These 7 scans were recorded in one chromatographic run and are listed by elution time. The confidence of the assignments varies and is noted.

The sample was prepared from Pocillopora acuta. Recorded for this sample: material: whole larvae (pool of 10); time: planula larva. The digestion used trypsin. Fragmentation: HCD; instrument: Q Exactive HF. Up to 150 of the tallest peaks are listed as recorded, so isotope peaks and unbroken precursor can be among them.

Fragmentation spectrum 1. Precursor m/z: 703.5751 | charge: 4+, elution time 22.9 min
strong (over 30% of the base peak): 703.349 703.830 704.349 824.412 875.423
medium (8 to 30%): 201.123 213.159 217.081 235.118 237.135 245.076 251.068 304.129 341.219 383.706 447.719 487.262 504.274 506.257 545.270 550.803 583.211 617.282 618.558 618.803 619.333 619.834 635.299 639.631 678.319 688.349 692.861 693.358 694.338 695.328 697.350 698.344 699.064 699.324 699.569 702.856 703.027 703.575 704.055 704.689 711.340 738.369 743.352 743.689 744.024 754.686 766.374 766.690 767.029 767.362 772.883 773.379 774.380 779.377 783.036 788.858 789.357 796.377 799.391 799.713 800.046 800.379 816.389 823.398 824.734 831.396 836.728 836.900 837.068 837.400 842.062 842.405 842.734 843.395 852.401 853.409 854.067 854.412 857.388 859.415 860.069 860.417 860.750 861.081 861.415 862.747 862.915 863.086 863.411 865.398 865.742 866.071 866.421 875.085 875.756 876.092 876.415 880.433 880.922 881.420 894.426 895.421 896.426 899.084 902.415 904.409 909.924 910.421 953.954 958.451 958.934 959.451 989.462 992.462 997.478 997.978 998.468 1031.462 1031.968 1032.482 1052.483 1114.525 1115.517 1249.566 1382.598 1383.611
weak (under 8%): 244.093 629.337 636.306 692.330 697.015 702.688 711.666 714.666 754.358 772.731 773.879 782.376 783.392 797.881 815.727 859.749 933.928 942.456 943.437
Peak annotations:
217.08 → b2
550.80 → y9^2
583.21 → b5
619.33 → y10^2
619.83 → y10^2+i
692.86 → y11^2
693.36 → y11^2+i
699.06 → p-NH3^4
743.35 → y18^3
743.69 → y18^3+i
744.02 → y18^3+2i
772.88 → y12^2
773.38 → y12^2+i
773.88 → y12^2+2i
774.38 → y12^2+3i
831.40 → y7
836.90 → y13^2
837.40 → y13^2+i
865.40 → y21^3
880.43 → y14^2
953.95 → y15^2
997.48 → y16^2
997.98 → y16^2+i
1114.53 → y18^2
Ranked matches:
- TDNDHPHSFSQC(cam)FHLRPQTAQMR with an M+1 precursor	0.90
Calculated monoisotopic mass: 2809.2561 Da | Intensity explained: 16% | Backbone bonds with an ion: 11 of 22

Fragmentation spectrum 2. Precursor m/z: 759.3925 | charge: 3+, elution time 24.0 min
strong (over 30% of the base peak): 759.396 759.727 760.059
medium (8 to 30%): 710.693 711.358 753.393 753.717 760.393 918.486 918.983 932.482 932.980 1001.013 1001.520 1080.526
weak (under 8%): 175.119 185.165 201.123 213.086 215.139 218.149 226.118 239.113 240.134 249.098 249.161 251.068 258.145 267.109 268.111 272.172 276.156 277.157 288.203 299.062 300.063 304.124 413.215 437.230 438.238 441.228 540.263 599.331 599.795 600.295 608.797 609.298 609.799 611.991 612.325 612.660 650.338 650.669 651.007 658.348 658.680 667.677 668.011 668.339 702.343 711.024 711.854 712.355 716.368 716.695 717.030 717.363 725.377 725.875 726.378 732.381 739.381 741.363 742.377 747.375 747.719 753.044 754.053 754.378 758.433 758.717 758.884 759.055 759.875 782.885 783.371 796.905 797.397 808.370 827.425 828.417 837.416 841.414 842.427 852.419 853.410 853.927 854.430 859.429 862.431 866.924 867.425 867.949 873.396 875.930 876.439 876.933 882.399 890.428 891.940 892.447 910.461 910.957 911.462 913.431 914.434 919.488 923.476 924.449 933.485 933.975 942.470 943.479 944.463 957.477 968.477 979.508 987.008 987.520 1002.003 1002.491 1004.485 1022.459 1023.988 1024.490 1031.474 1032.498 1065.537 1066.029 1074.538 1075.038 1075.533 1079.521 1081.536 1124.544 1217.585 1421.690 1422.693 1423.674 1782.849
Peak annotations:
185.17 → a2
258.15 → y2-H2O
276.16 → y2
277.16 → y2+i
413.22 → y3
540.26 → y9^2
599.33 → b10^2
609.30 → y10-H2O^2
609.80 → y10-H2O^2+i
650.34 → y16^3
650.67 → y16^3+i
651.01 → y16^3+2i
716.37 → y12-H2O^2
725.38 → y12^2
725.88 → y12^2+i
726.38 → y12^2+2i
732.38 → b12^2
753.39 → p-H2O^3
753.72 → p-NH3^3
754.05 → p-NH3^3+i
759.40 → p^3
759.73 → p^3+i
760.06 → p^3+2i
760.39 → p^3+3i
782.89 → y13^2
796.91 → b13^2
827.43 → b7
852.42 → y14-NH3^2
866.92 → b15-H2O^2
867.43 → b15-NH3^2
875.93 → b15^2
876.44 → b15^2+i
876.93 → b15^2+2i
910.46 → b8-H2O
911.46 → b8-H2O+i
923.48 → b16-H2O^2
932.48 → b16^2
932.98 → b16^2+i
933.49 → b16^2+2i
1001.01 → b17^2
1001.52 → b17^2+i
1023.99 → y17-NH3^2
1024.49 → y17-NH3^2+i
1032.50 → y17^2
1065.54 → b18^2
1079.52 → y9
1080.53 → y18-NH3^2
Ranked matches:
- VIDDLRN(deam)TIREHEGTIHEK	0.98
Calculated monoisotopic mass: 2275.1557 Da | Intensity explained: 58% | Backbone bonds with an ion: 11 of 18

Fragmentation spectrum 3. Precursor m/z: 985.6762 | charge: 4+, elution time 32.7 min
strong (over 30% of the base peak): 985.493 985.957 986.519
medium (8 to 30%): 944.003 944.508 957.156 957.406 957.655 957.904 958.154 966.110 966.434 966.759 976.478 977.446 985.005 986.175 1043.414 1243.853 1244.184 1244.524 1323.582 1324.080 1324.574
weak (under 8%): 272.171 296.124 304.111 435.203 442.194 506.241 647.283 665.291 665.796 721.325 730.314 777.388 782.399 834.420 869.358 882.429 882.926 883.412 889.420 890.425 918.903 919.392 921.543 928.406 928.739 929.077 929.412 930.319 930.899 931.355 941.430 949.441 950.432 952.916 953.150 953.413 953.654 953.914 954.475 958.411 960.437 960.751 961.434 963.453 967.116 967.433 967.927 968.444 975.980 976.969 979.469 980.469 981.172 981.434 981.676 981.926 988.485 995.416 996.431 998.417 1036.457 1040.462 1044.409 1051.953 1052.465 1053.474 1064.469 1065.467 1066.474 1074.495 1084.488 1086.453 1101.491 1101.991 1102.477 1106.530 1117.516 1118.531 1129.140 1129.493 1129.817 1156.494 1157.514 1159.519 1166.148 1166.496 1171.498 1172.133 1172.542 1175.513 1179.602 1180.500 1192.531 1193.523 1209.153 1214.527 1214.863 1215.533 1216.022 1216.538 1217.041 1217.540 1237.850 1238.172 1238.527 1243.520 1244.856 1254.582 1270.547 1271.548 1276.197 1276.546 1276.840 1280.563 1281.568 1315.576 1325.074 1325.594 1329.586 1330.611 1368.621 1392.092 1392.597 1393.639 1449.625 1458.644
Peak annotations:
435.20 → y3
442.19 → int PSEQ
506.24 → y4
647.28 → b11^2
665.29 → y11^2
665.80 → y11^2+i
721.33 → y6
834.42 → y7
869.36 → b15^2
918.90 → b16^2
928.41 → b8
929.41 → b8+i
930.90 → y15^2
949.44 → y8
957.16 → y32^4
957.41 → y32^4+i
957.66 → y32^4+2i
957.90 → y32^4+3i
966.11 → y24^3
981.17 → p-NH3^4
995.42 → y16^2
1043.41 → b9
1044.41 → b9+i
1051.95 → y17^2
1064.47 → y9
1065.47 → y9+i
1066.47 → y9+2i
1101.49 → y18^2
1101.99 → y18^2+i
1102.48 → b28^3
1156.49 → b10
1171.50 → y29^3
1175.51 → y10-NH3
1192.53 → y10
1214.53 → y30^3
1214.86 → y30^3+i
1243.52 → y31^3
1243.85 → y31^3+i
1244.18 → y31^3+2i
1244.52 → y31^3+3i
1323.58 → y22^2
1324.08 → y22^2+i
1324.57 → y22^2+2i
1325.07 → y22^2+3i
1329.59 → y11
1392.09 → y23^2
1392.60 → y23^2+i
1458.64 → y12
Ranked matches:
- IPSEQEDEDIHSQNDVLEC(cam)LEEHQDDLSQAC(cam)QK with an M+1 precursor	0.70
- IPSEQEDEDIHSQN(deam)DVLEC(cam)LEEHQDDLSQAC(cam)QK	0.15
- IPSEQEDEDIHSQ(deam)NDVLEC(cam)LEEHQDDLSQAC(cam)QK	0.05

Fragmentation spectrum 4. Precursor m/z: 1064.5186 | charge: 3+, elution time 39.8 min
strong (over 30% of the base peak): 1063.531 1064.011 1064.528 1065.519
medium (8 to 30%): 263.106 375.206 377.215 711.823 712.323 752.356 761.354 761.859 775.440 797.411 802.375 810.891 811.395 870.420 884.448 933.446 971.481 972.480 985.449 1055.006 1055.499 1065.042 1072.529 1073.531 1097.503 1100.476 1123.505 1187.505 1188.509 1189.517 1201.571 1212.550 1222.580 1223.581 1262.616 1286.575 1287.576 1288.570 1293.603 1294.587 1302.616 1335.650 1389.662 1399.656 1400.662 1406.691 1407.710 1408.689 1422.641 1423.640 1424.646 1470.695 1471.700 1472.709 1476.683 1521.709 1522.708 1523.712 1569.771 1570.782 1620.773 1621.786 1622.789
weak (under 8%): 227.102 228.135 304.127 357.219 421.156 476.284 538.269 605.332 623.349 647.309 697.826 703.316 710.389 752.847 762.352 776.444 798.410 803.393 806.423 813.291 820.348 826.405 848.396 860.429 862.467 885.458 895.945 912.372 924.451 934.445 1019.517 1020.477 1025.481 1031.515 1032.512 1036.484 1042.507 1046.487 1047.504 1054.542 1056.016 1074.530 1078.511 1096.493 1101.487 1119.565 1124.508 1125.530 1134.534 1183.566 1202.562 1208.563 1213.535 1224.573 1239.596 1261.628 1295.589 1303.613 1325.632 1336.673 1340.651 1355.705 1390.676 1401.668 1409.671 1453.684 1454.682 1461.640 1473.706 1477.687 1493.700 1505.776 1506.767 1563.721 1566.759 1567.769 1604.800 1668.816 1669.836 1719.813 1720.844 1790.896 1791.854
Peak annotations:
357.22 → b3
375.21 → y3
538.27 → y4
605.33 → b5
647.31 → b12^2
703.32 → b13-NH3^2
711.82 → b13^2
712.32 → b13^2+i
752.36 → b14-H2O^2
752.85 → b14-NH3^2
761.35 → b14^2
761.86 → b14^2+i
775.44 → b7
776.44 → b7+i
802.38 → b15-NH3^2
806.42 → y7-CH4SO
810.89 → b15^2
811.40 → b15^2+i
826.41 → y15-NH3^2
860.43 → b16^2
862.47 → b8
870.42 → y7
884.45 → y16^2
895.95 → b17^2
985.45 → y8
1036.48 → y9-CH4SO
1047.50 → b10-NH3
1055.01 → y19-NH3^2
1055.50 → y19-NH3^2+i
1100.48 → y9
1101.49 → y9+i
1123.51 → y10-CH4SO
1124.51 → y10-CH4SO+i
1187.51 → y10
1188.51 → y10+i
1189.52 → y10+2i
1222.58 → y11-CH4SO
1223.58 → y11-CH4SO+i
1286.58 → y11
1287.58 → y11+i
1288.57 → y11+2i
1293.60 → b12
1399.66 → y12
1400.66 → y12+i
1401.67 → y12+2i
1406.69 → y13-CH4SO
1422.64 → b13
1423.64 → b13+i
1424.65 → b13+2i
1453.68 → y13-NH3
1454.68 → y13-NH3+i
1470.70 → y13
1471.70 → y13+i
1472.71 → y13+2i
1473.71 → y13+3i
1505.78 → y14-CH4SO
1506.77 → y14-CH4SO+i
1521.71 → b14
1522.71 → b14+i
1523.71 → b14+2i
1569.77 → y14
1570.78 → y14+i
1620.77 → b15
1621.79 → b15+i
1622.79 → b15+2i
1668.82 → y15
1790.90 → b17
Ranked matches:
- KLDTFGLSSDNDEVVVAIVSDDGM(ox)KYPMK with an M+2 precursor	0.99
Calculated monoisotopic mass: 3188.5257 Da | Intensity explained: 48% | Backbone bonds with an ion: 17 of 28

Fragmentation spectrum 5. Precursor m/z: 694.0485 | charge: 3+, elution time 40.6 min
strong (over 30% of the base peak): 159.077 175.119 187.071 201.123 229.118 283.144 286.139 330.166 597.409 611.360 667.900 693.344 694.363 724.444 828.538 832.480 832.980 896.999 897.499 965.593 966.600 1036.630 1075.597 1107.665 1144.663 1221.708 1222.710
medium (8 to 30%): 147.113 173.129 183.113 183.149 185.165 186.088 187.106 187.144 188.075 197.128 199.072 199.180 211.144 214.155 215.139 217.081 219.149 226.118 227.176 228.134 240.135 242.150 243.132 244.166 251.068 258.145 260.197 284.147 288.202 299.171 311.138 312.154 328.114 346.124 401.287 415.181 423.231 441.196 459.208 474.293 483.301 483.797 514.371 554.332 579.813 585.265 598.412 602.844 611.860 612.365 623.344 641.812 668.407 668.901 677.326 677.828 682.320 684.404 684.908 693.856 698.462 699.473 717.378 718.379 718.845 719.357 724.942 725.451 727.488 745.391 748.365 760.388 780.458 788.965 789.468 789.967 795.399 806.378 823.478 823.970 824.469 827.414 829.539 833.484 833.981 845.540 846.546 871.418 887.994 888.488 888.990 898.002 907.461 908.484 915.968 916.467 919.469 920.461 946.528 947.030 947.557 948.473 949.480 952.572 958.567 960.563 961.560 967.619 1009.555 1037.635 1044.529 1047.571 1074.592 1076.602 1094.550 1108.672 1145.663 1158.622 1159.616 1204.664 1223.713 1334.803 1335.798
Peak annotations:
159.08 → a2
175.12 → y1
186.09 → int NA
187.07 → b2
188.08 → b2+i
199.07 → int ES-H2O
199.18 → int LI-CO
201.12 → int EV-CO
215.14 → int EL-CO
217.08 → int ES
227.18 → int LI
228.13 → int IN
229.12 → int EV
243.13 → int EL
258.15 → a3
286.14 → b3
288.20 → y2
299.17 → int INA
312.15 → int SEL-H2O
328.11 → int ESE-H2O
330.17 → int SEL
346.12 → int ESE
401.29 → y3
415.18 → b4
459.21 → int ESEL
474.29 → y8-H2O^2
483.30 → y8^2
514.37 → y4
554.33 → y10^2
602.84 → y11-NH3^2
611.36 → y11^2
611.86 → y11^2+i
612.37 → y11^2+2i
667.90 → y12^2
668.41 → y12^2+i
724.44 → y13^2
724.94 → y13^2+i
727.49 → y6
780.46 → y14-NH3^2
788.97 → y14^2
789.47 → y14^2+i
789.97 → y14^2+2i
823.48 → y15-H2O^2
823.97 → y15-NH3^2
824.47 → y15-NH3^2+i
828.54 → y7
829.54 → y7+i
832.48 → y15^2
832.98 → y15^2+i
833.48 → y15^2+2i
833.98 → y15^2+3i
887.99 → y16-H2O^2
888.49 → y16-NH3^2
888.99 → y16-NH3^2+i
897.00 → y16^2
897.50 → y16^2+i
898.00 → y16^2+2i
946.53 → y17^2
947.03 → y17^2+i
965.59 → y8
966.60 → y8+i
1036.63 → y9
1037.64 → y9+i
1107.67 → y10
1108.67 → y10+i
1204.66 → y11-NH3
1221.71 → y11
1222.71 → y11+i
1223.71 → y11+2i
1334.80 → y12
1335.80 → y12+i
Ranked matches:
- GEVESELINAAHTNVLLLR with an M+2 precursor	0.99
Calculated monoisotopic mass: 2077.1168 Da | Intensity explained: 58% | Backbone bonds with an ion: 16 of 18

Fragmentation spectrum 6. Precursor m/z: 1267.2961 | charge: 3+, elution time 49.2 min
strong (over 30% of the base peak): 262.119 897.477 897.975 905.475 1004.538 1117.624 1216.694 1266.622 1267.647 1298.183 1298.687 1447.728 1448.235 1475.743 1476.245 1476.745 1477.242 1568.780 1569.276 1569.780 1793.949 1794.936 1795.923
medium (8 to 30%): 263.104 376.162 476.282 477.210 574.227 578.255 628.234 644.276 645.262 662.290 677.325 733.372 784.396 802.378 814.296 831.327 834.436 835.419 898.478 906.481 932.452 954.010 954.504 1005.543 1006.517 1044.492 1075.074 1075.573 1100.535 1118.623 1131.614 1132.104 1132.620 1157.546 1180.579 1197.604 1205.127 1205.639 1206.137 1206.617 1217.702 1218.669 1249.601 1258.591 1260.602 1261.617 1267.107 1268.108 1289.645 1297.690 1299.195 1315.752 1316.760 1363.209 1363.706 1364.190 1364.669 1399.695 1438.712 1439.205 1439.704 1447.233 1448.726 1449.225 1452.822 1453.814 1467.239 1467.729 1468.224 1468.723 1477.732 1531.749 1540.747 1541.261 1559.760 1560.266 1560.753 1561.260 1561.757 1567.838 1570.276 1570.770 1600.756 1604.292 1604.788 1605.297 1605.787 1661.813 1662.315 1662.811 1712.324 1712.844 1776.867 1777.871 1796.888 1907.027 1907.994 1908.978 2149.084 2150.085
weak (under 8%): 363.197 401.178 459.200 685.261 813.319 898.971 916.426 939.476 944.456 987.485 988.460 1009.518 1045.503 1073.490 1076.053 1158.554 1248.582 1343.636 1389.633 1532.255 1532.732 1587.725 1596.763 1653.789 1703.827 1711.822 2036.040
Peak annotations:
262.12 → b2
363.20 → y3
376.16 → b3
401.18 → int NTNA
459.20 → b4-H2O
476.28 → y4
477.21 → b4
574.23 → b5-NH3
578.26 → int PEDHV
644.28 → b6-H2O
645.26 → b6-NH3
662.29 → b6
677.33 → int PEDHVV
733.37 → y6
831.33 → b8-NH3
834.44 → y7
897.48 → y16^2
897.98 → y16^2+i
898.48 → y16^2+2i
898.97 → y16^2+3i
905.48 → y8
906.48 → y8+i
954.01 → y17^2
954.50 → y17^2+i
1004.54 → y9
1005.54 → y9+i
1009.52 → y18-NH3^2
1075.07 → y19^2
1075.57 → y19^2+i
1117.62 → y10
1118.62 → y10+i
1131.61 → y20^2
1205.13 → y21^2
1205.64 → y21^2+i
1206.14 → y21^2+2i
1216.69 → y11
1217.70 → y11+i
1260.60 → p-H2O^3
1266.62 → p^3
1297.69 → y23^2
1298.18 → y23^2+i
1298.69 → y23^2+2i
1299.20 → y23^2+3i
1315.75 → y12
1316.76 → y12+i
1363.21 → y24^2
1363.71 → y24^2+i
1438.71 → b27-NH3^2
1439.21 → b27-NH3^2+i
1439.70 → b27-NH3^2+2i
1447.23 → y26^2
1447.73 → y26^2+i
1448.24 → y26^2+2i
1448.73 → y26^2+3i
1452.82 → y13
1453.81 → y13+i
1467.24 → y27-NH3^2
1467.73 → y27-NH3^2+i
1468.22 → y27-NH3^2+2i
1468.72 → y27-NH3^2+3i
1475.74 → y27^2
1476.25 → y27^2+i
1476.75 → y27^2+2i
1477.24 → y27^2+3i
1531.75 → y28-NH3^2
1532.26 → y28-NH3^2+i
1559.76 → y29-H2O^2
1560.27 → y29-H2O^2+i
1567.84 → y14
1568.78 → y29^2
1569.28 → y29^2+i
1569.78 → y29^2+2i
1570.28 → y29^2+3i
1604.29 → y30^2
1604.79 → y30^2+i
1605.30 → y30^2+2i
1605.79 → y30^2+3i
1661.81 → b31^2
1662.32 → b31^2+i
1662.81 → b31^2+2i
1711.82 → y32^2
1712.32 → y32^2+i
1793.95 → y16
1907.03 → y17
2149.08 → y19
2150.09 → y19+i
Ranked matches:
- NFNTNAGEGPAMGQFLNQLPEDHVVLVATQELTSR with an M+2 precursor	0.99
Calculated monoisotopic mass: 3796.8479 Da | Intensity explained: 70% | Backbone bonds with an ion: 25 of 34

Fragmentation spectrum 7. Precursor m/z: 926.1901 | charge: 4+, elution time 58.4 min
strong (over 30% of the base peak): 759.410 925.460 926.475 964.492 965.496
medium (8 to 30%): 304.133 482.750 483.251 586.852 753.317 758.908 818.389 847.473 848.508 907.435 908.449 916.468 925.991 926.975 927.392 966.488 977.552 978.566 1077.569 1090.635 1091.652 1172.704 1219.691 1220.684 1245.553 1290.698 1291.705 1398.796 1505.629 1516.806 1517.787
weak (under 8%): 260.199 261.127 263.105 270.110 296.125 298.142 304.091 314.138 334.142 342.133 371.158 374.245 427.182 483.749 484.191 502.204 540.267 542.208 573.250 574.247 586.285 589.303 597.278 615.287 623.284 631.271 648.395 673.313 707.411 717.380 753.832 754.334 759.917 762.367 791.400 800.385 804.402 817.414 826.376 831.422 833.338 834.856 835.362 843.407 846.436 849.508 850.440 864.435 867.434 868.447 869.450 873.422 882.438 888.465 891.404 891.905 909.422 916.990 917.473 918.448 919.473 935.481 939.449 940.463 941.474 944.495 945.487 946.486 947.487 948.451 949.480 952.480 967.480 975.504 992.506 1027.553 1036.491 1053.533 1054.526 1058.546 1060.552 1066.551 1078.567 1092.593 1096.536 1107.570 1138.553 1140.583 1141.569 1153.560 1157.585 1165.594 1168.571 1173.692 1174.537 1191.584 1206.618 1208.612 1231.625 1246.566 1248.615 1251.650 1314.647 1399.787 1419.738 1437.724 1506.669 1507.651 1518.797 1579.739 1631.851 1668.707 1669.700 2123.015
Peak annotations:
260.20 → y2
270.11 → int GPD
296.13 → int PDT-H2O
314.14 → int PDT
371.16 → int GPDT
374.25 → y3
482.75 → y8^2
483.25 → y8^2+i
483.75 → y8^2+2i
574.25 → b5
623.28 → b11^2
673.31 → b6
707.41 → y6
753.32 → b13^2
834.86 → b14^2
835.36 → b14^2+i
867.43 → y7
891.40 → b15^2
891.91 → b15^2+i
947.49 → y8-NH3
964.49 → y8
965.50 → y8+i
1060.55 → y9-NH3
1077.57 → y9
1078.57 → y9+i
1174.54 → b10
1191.58 → y10-NH3
1208.61 → y10
1245.55 → b11
1246.57 → b11+i
1505.63 → b13
1668.71 → b14
1669.70 → b14+i
2123.02 → b18
Ranked matches:
- SN(deam)EELVKDEEAMEYLLEVGPDTMIPC(cam)FSVNLK with an M+1 precursor	0.90
Calculated monoisotopic mass: 3699.7246 Da | Intensity explained: 28% | Backbone bonds with an ion: 15 of 31